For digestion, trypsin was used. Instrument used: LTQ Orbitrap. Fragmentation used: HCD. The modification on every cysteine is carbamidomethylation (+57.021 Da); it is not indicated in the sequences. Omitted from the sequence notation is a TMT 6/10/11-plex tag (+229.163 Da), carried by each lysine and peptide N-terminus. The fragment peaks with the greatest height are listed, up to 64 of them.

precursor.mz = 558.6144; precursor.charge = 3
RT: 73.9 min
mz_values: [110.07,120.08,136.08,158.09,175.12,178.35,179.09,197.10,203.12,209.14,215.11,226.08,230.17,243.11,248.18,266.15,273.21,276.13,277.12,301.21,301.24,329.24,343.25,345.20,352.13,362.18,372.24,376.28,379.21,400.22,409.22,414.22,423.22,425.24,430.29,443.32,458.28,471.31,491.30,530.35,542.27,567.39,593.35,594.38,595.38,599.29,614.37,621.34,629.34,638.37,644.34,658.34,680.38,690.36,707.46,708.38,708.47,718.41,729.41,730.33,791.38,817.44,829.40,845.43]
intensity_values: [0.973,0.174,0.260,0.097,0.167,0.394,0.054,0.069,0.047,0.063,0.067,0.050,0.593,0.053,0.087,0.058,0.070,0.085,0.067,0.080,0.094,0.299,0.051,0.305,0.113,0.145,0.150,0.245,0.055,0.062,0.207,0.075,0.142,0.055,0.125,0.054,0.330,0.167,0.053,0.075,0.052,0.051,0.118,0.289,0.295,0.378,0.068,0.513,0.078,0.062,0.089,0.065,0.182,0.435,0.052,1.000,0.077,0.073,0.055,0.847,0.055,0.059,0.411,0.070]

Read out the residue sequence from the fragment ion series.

Precursor m/z 558.6144 at 3+ works out to 1672.821 Da neutral mass.

Start at 19.018 (water plus a proton) and follow the y series from the C-terminus:
y1 175.12: +156.10 = R
y3 379.21: +204.09 = possibly F + G (order not shown)
y4 542.27: +163.06 = Y
y5 599.29: +57.02 = G
y6 730.33: +131.04 = M
y7 829.40: +99.07 = V
Intact peptide (MH+) less the final y ion: 844.43 = unidentified residues

b ladder, starting at 1.007 for a proton, read from the N-terminus:
b1 345.20: +344.19 = D with the terminal +229.16
b2 458.28: +113.08 = L/I
b3 621.34: +163.06 = Y
b4 708.38: +87.04 = S
b5 845.43: +137.05 = H

Sequence with mass gaps: DLYSHVMGY<204.09>R. Mass does not tell L from I, so L stands for either.

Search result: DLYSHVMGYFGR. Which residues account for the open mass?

204.09 = FG (calculated 204.090)
Its calculated mass is 1672.823 Da, and the precursor gives 1672.821.

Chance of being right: 99%
Peaks accounted for:
b4: 708.38
imm. H: 110.07
y6: 730.33
intact tag: 230.17
b3: 621.34
b4-18: 690.36
y7: 829.40
y5: 599.29
b2: 458.28
b1: 345.20
imm. Y: 136.08
a4: 680.38
imm. F: 120.08
y1: 175.12
y3-17: 362.18
b5(2+): 423.22
a2: 430.29
a3: 593.35
MGY internal: 352.13
y1-17: 158.09
b5-18(2+): 414.22
b5: 845.43
y2-17: 215.11
a5: 817.44
y3: 379.21
y4: 542.27